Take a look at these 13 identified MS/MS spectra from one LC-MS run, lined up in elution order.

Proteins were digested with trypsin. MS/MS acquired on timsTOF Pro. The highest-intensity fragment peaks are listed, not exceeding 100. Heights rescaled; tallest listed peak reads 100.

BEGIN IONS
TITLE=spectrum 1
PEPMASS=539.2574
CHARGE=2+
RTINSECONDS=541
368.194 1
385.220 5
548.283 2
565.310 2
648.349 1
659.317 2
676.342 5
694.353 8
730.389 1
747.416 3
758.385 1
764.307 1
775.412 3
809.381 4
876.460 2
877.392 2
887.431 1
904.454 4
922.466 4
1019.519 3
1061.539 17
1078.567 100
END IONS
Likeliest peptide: TVLEESDER (90%)
Precursor error: +1.5 ppm
Share of listed intensity explained: 3%
Bond coverage: 3 of 8
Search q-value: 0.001
What each peak is: b(6) at 659.317; y(6) at 764.307; y(7) at 877.392
Likely interfering peptide: RLDYQVER/2 at m/z 539.79, with b(3) at 385.220; b(4) at 548.283; b(5) at 676.342; y(5) at 694.353; b(6) at 775.412; y(6) at 809.381; b(7) at 904.454; y(7) at 922.466

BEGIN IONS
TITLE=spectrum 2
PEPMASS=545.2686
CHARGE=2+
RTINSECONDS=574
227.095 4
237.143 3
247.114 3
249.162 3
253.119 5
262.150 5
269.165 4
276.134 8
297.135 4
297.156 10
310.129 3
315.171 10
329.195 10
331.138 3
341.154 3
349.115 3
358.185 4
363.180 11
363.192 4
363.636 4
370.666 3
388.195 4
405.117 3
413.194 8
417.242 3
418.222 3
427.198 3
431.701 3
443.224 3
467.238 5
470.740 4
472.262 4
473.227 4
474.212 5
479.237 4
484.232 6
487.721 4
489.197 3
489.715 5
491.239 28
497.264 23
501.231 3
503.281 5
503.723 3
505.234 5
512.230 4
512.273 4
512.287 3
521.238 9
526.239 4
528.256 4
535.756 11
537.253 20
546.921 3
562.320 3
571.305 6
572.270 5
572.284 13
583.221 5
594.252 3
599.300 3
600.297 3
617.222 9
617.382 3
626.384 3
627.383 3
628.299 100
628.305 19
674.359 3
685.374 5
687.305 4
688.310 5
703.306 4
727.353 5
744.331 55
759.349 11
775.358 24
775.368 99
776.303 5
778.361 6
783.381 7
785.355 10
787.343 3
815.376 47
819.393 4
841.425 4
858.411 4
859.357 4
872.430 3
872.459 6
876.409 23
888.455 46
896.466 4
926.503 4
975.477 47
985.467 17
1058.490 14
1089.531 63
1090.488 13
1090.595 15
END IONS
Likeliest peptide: NSIFHQGMR (99%)
Precursor error: +3.8 ppm
Share of listed intensity explained: 42%
Bond coverage: 6 of 8
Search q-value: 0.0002
What each peak is: b(3)-H2O at 297.156; b(3) at 315.171; y(3) at 363.180; int FHQ at 413.194; y(4)-H2O at 473.227; y(4)-NH3 at 474.212; y(8)-H2O++ at 479.237; y(4) at 491.239; b(5) at 599.300; y(5) at 628.299; b(6) at 727.353; y(6) at 775.368; y(7) at 888.455; y(8) at 975.477; p at 1089.531

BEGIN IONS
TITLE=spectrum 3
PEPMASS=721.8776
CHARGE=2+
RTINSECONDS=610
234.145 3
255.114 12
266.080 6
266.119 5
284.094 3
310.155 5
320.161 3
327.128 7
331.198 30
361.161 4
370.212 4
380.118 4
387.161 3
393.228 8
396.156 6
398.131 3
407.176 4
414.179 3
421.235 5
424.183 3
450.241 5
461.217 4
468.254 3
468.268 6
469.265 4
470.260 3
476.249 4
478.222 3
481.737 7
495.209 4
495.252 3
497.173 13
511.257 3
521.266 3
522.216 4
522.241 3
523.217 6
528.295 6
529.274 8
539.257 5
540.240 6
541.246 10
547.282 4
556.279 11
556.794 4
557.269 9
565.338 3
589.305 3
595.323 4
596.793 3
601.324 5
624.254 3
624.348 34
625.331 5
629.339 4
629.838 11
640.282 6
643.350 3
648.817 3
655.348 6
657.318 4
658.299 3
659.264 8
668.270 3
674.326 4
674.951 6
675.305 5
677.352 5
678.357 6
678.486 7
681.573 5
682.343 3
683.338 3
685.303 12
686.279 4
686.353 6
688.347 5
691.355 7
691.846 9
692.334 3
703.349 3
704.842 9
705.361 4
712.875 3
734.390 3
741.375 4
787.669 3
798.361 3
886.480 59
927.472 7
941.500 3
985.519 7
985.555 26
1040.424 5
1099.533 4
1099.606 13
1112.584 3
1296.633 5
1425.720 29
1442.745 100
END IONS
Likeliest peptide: ANGTNVYVGVHPSK (99%)
Precursor error: +6.4 ppm
Share of listed intensity explained: 47%
Bond coverage: 10 of 13
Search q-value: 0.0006
What each peak is: y(2) at 234.145; int YVG at 320.161; b(4)-NH3 at 327.128; y(3) at 331.198; int NGTN at 387.161; int VGVH at 393.228; y(4)-H2O at 450.241; y(4) at 468.254; int NVYV at 476.249; a(6) at 529.274; b(6)-H2O at 539.257; b(6)-NH3 at 540.240; b(6) at 557.269; b(12)-NH3++ at 596.793; y(6) at 624.348; y(12)++ at 629.339; b(13)++ at 648.817; y(13)-H2O++ at 677.352; y(13)++ at 686.353; p-H2O++ at 712.875; y(8) at 886.480; y(9) at 985.555; y(10) at 1099.606; b(13) at 1296.633; p at 1442.745

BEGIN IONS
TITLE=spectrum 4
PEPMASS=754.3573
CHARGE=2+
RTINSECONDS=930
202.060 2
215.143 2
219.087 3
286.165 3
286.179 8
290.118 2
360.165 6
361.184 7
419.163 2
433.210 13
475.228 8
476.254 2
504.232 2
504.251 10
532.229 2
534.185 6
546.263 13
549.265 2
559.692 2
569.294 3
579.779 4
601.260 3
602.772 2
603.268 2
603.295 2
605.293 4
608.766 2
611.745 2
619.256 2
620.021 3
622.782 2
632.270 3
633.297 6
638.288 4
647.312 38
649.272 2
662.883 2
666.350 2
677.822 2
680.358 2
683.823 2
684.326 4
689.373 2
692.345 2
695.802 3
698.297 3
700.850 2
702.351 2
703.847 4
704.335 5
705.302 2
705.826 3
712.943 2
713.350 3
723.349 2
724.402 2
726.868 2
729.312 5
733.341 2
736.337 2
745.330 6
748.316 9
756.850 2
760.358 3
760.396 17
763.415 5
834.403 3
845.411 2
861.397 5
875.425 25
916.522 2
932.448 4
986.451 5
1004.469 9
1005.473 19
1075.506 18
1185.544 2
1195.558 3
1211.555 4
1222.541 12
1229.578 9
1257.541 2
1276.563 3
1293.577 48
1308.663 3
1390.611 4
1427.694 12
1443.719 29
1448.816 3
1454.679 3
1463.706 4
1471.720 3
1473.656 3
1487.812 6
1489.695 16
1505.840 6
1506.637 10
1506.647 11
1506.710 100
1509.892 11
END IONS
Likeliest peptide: TLAM(ox)AEDLTANGER (99%)
Precursor error: +1.1 ppm
Share of listed intensity explained: 42%
Bond coverage: 10 of 13
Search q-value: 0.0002
What each peak is: b(2) at 215.143; b(3) at 286.179; int AM(ox)A at 290.118; y(3) at 361.184; int AM(ox)AE at 419.163; b(4) at 433.210; y(4) at 475.228; a(5) at 476.254; b(5) at 504.251; y(5) at 546.263; b(6)-CH4SO at 569.294; y(11)-H2O++ at 602.772; y(11)-NH3++ at 603.268; b(6) at 633.297; y(12)-H2O++ at 638.288; y(6) at 647.312; b(7)-CH4SO at 684.326; b(7) at 748.316; y(7) at 760.396; b(8) at 861.397; y(8) at 875.425; y(9)-H2O at 986.451; y(9) at 1004.469; y(10) at 1075.506; y(11) at 1222.541; y(12)-CH4SO at 1229.578; y(12)-NH3 at 1276.563; y(12) at 1293.577

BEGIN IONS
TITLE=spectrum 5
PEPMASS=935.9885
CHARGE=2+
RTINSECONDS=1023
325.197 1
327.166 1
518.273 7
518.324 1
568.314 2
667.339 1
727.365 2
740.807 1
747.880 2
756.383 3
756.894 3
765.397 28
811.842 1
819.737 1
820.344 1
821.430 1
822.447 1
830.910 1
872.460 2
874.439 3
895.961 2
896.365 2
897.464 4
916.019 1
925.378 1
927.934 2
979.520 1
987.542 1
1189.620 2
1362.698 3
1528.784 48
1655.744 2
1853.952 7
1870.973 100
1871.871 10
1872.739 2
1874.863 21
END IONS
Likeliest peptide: AGTIPQNTTIDQIHYAK (90%)
Precursor error: +2.1 ppm
Share of listed intensity explained: 72%
Bond coverage: 7 of 16
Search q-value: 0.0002
What each peak is: y(4) at 518.273; b(6) at 568.314; y(13)-NH3++ at 756.383; b(8)-H2O at 765.397; y(14)++ at 821.430; y(7) at 874.439; b(10)-H2O at 979.520; y(8) at 987.542; y(10) at 1189.620; y(13) at 1528.784; p at 1870.973

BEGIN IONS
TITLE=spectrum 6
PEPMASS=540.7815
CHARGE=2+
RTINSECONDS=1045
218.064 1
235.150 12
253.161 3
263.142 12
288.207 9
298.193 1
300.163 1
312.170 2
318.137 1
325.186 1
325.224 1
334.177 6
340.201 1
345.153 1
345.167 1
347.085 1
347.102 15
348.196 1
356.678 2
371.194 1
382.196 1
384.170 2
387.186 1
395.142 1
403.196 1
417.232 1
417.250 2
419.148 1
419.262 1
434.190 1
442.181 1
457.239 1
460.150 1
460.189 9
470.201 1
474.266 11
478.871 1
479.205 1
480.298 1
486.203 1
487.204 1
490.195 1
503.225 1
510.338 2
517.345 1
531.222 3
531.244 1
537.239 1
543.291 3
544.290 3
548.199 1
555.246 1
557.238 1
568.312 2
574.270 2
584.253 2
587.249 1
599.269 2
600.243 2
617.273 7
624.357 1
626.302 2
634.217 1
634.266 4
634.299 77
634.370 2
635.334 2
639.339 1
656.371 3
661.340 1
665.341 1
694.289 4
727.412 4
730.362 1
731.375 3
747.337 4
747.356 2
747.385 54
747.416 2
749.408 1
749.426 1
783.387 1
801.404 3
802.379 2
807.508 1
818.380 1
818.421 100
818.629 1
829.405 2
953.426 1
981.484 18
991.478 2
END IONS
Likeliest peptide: VYAIC(cam)GEIR (99%)
Precursor error: +4.7 ppm
Share of listed intensity explained: 70%
Bond coverage: 7 of 8
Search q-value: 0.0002
What each peak is: b(2) at 263.142; y(2) at 288.207; b(3) at 334.177; int C(cam)GE at 347.102; y(3) at 417.250; y(4)-NH3 at 457.239; int IC(cam)GE at 460.189; y(4) at 474.266; y(5)-NH3 at 617.273; y(5) at 634.299; y(6)-NH3 at 730.362; y(6) at 747.385; y(7)-NH3 at 801.404; y(7) at 818.421; y(8) at 981.484

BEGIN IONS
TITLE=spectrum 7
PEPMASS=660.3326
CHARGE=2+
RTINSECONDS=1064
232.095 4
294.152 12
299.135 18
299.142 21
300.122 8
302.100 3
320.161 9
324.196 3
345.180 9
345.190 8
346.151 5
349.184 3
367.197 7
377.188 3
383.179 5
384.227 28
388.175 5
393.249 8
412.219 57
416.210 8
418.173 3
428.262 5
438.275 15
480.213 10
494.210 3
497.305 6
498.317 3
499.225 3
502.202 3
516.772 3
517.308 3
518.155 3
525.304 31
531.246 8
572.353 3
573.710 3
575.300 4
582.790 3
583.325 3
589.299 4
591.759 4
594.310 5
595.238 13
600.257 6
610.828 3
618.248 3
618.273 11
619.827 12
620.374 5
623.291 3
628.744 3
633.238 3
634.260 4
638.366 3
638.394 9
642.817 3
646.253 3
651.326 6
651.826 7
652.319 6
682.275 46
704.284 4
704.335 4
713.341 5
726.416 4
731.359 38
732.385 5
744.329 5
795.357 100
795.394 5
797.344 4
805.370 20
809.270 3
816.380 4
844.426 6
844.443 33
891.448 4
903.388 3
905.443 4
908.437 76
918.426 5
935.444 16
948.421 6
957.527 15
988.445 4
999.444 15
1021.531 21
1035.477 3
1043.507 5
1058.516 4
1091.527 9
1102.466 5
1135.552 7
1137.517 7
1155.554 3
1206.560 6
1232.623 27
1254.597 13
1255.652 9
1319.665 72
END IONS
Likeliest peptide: SPNIILSDADM(ox)K (99%)
Precursor error: +5.1 ppm
Share of listed intensity explained: 57%
Bond coverage: 9 of 11
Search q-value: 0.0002
What each peak is: y(2) at 294.152; b(3) at 299.135; int DAD at 302.100; y(3)-CH4SO at 345.180; a(4) at 384.227; b(4) at 412.219; int PNII at 438.275; y(4) at 480.213; a(5) at 497.305; b(5) at 525.304; y(5)-CH4SO at 531.246; y(5) at 595.238; y(6)-CH4SO at 618.273; b(6)-H2O at 620.374; b(6) at 638.394; p-H2O++ at 651.326; p-NH3++ at 651.826; y(6) at 682.275; y(7)-CH4SO at 731.359; y(7) at 795.357; y(8)-CH4SO at 844.443; y(8) at 908.437; y(9)-CH4SO at 957.527; y(9) at 1021.531; y(10) at 1135.552; b(11)-H2O at 1155.554; y(11) at 1232.623

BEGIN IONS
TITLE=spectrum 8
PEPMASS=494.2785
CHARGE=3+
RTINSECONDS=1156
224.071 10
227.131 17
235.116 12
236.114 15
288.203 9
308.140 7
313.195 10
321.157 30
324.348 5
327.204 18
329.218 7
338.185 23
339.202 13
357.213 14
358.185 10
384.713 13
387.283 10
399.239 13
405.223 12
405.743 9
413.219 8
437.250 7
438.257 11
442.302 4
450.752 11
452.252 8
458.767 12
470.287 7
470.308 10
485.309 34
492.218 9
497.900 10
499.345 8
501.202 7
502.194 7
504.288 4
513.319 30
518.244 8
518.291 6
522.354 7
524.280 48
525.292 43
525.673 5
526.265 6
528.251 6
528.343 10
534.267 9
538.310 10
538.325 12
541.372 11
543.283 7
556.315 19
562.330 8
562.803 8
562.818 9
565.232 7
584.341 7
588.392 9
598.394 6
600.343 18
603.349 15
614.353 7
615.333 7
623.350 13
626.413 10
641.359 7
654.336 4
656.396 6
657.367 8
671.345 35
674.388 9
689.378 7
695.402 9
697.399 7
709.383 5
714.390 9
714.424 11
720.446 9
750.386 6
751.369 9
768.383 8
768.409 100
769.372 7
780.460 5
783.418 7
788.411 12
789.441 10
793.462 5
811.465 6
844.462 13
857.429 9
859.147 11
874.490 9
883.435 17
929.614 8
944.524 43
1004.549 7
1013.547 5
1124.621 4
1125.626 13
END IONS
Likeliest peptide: LDKLKDPFSVYR (99%)
Precursor error: +3.4 ppm
Share of listed intensity explained: 33%
Bond coverage: 7 of 11
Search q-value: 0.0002
What each peak is: y(2)-NH3 at 321.157; a(3) at 329.218; y(2) at 338.185; b(3)-H2O at 339.202; b(3) at 357.213; b(7)++ at 405.743; y(3) at 437.250; int DKLK at 485.309; y(4) at 524.280; y(9)++ at 562.803; b(5) at 598.394; y(5)-NH3 at 654.336; y(5) at 671.345; b(6)-H2O at 695.402; y(6)-H2O at 750.386; y(6)-NH3 at 751.369; y(6) at 768.409; y(7) at 883.435; y(9) at 1124.621; b(10)-H2O at 1125.626

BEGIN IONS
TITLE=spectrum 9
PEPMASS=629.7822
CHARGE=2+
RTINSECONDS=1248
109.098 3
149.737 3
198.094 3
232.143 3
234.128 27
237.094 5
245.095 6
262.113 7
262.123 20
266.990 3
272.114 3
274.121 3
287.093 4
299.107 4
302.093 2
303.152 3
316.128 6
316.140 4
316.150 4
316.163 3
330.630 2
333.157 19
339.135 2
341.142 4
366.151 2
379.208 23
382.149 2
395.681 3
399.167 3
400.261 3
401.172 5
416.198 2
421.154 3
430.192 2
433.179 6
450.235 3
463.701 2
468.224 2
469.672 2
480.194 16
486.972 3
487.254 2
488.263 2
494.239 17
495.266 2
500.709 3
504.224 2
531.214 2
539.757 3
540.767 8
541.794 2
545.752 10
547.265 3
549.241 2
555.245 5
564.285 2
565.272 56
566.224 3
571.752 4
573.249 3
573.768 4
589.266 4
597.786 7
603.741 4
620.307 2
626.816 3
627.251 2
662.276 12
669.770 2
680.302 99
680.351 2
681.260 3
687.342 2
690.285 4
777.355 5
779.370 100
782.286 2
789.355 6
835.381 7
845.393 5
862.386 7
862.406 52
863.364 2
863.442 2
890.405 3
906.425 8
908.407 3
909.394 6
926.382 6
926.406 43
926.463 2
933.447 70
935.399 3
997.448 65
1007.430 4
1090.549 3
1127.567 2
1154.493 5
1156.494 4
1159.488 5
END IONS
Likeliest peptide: NFAM(ox)VDADFGR (99%)
Precursor error: +4.0 ppm
Share of listed intensity explained: 70%
Bond coverage: 8 of 10
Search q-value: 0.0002
What each peak is: y(2) at 232.143; a(2) at 234.128; b(2)-NH3 at 245.095; b(2) at 262.123; b(3)-NH3 at 316.128; b(3) at 333.157; int FAM(ox) at 366.151; y(3) at 379.208; int AM(ox)VD at 433.179; y(8)++ at 463.701; b(4) at 480.194; y(4) at 494.239; y(5)-H2O at 547.265; y(5) at 565.272; p-CH4SO++ at 597.786; y(6) at 680.302; y(7) at 779.370; y(8)-CH4SO at 862.406; y(8)-H2O at 908.407; y(8)-NH3 at 909.394; y(8) at 926.406; y(9)-CH4SO at 933.447; y(9) at 997.448

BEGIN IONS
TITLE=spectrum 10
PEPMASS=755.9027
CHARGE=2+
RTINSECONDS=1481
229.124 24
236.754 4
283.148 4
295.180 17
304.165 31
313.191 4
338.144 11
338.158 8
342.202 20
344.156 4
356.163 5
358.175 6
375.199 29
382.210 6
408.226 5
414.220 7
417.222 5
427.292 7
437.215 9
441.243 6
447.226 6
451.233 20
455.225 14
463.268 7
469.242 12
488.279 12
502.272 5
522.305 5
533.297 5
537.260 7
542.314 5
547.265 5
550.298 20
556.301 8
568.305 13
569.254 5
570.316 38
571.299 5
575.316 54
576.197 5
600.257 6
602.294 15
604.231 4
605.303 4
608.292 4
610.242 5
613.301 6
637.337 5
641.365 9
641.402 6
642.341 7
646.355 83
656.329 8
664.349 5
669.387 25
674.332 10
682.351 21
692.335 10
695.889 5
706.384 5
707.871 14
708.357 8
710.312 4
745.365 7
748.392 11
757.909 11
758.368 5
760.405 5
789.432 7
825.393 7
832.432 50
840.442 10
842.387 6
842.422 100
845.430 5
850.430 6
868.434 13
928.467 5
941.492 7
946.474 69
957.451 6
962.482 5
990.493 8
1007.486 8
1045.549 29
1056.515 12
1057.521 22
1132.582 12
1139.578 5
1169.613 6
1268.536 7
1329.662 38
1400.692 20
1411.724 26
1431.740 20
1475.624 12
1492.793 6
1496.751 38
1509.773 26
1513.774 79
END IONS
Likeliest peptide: VELIDVPAAGPMGNK (99%)
Precursor error: +3.1 ppm
Share of listed intensity explained: 18%
Bond coverage: 7 of 14
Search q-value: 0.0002
What each peak is: b(3) at 342.202; b(5) at 570.316; b(6) at 669.387; y(7) at 674.332; y(8) at 745.365; y(9)-NH3 at 825.393; y(9) at 842.422; y(10) at 941.492; y(11) at 1056.515; y(12) at 1169.613; y(14) at 1411.724

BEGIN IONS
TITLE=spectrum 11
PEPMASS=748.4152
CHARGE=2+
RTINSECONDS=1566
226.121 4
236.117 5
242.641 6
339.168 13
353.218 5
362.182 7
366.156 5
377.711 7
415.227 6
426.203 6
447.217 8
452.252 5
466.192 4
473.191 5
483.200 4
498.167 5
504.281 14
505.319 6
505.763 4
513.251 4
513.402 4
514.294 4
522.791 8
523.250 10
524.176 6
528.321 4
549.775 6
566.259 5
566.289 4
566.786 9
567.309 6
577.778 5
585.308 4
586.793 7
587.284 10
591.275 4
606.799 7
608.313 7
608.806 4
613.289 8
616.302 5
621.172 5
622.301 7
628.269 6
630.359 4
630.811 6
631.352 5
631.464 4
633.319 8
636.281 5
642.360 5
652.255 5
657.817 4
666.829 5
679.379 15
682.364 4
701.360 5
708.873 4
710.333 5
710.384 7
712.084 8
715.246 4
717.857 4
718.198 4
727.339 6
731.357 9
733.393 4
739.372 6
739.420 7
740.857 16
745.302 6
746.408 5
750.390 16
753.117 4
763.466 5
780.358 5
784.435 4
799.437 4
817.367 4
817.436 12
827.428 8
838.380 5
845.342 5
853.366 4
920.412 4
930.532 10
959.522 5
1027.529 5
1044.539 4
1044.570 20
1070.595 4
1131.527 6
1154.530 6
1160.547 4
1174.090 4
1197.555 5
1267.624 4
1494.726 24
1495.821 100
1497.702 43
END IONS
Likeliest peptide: (pyro)-QNLINLAIENDKK (99%)
Precursor error: +7.8 ppm
Share of listed intensity explained: 30%
Bond coverage: 7 of 12
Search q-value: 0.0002
What each peak is: b(3) at 339.168; b(4) at 452.252; y(4) at 504.281; y(9)++ at 522.791; b(5) at 566.289; y(5)-NH3 at 616.302; y(5) at 633.319; b(6) at 679.379; b(7)-NH3 at 733.393; y(6) at 746.408; y(7)-H2O at 799.437; y(7) at 817.436; y(8) at 930.532; y(9)-NH3 at 1027.529; y(9) at 1044.570; p at 1495.821

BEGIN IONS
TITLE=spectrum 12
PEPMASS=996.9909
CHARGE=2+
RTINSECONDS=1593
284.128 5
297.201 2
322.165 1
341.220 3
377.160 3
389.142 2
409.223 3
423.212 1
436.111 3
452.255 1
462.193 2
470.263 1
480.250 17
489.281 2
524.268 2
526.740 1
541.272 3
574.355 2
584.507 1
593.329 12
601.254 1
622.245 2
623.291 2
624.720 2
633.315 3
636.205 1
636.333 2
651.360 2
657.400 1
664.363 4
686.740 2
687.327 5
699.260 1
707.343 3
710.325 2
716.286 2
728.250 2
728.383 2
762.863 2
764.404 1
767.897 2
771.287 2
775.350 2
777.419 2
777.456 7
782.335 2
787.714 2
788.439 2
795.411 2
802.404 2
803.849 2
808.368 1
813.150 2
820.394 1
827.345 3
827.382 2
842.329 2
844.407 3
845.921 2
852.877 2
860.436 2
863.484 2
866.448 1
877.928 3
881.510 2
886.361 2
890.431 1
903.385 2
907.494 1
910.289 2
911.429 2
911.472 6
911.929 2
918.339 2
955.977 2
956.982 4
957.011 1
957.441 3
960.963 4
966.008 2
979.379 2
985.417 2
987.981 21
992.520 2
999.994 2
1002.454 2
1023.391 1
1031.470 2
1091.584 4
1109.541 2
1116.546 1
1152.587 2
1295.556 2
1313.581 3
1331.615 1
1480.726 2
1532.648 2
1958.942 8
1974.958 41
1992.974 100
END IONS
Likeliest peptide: QLVESGNNDC(cam)VLALGFEK (90%)
Precursor error: +2.5 ppm
Share of listed intensity explained: 43%
Bond coverage: 8 of 17
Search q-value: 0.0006
What each peak is: b(3) at 341.220; b(4)-H2O at 452.255; b(4) at 470.263; y(4) at 480.250; y(5) at 593.329; y(11)++ at 633.315; y(6) at 664.363; y(13)-NH3++ at 710.325; y(7) at 777.456; b(9) at 957.441; p-H2O++ at 987.981; p at 1992.974

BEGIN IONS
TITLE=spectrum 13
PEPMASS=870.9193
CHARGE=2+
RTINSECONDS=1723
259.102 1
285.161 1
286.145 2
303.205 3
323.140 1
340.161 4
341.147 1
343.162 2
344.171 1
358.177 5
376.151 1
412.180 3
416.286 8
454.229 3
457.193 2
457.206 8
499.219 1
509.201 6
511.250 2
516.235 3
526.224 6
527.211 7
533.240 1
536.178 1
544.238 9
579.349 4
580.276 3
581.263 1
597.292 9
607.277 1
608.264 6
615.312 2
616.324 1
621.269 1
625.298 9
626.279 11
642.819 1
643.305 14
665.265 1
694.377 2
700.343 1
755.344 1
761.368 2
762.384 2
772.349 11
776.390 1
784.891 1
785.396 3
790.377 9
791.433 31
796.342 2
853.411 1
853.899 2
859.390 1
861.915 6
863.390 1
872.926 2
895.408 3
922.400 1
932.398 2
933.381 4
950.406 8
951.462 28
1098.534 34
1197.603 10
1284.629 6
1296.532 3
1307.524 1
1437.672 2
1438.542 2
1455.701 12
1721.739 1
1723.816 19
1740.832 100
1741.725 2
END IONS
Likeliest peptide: DGLGNSVFC(cam)PDYLVGK (99%)
Precursor error: +3.0 ppm
Share of listed intensity explained: 74%
Bond coverage: 12 of 15
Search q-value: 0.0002
What each peak is: b(3) at 286.145; y(3) at 303.205; b(4) at 343.162; int PDY at 376.151; y(4) at 416.286; b(5) at 457.206; b(6)-H2O at 526.224; b(6)-NH3 at 527.211; int C(cam)PDY at 536.178; b(6) at 544.238; y(5) at 579.349; a(7) at 615.312; b(7)-H2O at 625.298; b(7)-NH3 at 626.279; y(11)++ at 642.819; b(7) at 643.305; y(6) at 694.377; a(8) at 762.384; y(14)-NH3++ at 776.390; y(14)++ at 784.891; b(8) at 790.377; y(7) at 791.433; p-H2O++ at 861.915; b(9)-H2O at 932.398; b(9)-NH3 at 933.381; b(9) at 950.406; y(8) at 951.462; y(9) at 1098.534; y(10) at 1197.603; y(11) at 1284.629; b(12)-H2O at 1307.524; y(13)-H2O at 1437.672; y(13) at 1455.701; p at 1740.832